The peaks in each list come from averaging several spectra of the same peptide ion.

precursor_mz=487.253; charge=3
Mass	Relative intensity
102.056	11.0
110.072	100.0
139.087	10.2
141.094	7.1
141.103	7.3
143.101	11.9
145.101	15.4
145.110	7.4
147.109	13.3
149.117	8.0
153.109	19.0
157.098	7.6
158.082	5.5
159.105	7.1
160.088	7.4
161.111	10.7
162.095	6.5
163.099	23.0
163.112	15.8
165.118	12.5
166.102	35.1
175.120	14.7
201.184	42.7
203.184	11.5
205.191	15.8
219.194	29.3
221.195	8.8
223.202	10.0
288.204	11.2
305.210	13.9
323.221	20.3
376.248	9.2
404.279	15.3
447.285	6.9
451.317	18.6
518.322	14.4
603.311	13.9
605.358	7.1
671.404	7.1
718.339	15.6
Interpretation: [iTRAQ8plex]-VNSHN[Deamidated]GEELR - 0.99
Formula: C53[13C]7H98N19[15N]O22
Share of listed intensity explained: 35%
Source protein: Phosphoribosylformylglycinamidine synthase (purL, P15254)
Residues: 396-405
Stretches of unproven order: G6-E8
Annotated peaks:
E immonium: 102.056
H immonium: 110.072
y1: 175.120
y2: 288.204
tag ion: 305.210
b1: 404.279
b2: 518.322
y5: 603.311
b3: 605.358
y6: 718.339

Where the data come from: Organism: Escherichia coli. MS/MS fragmentation: HCD.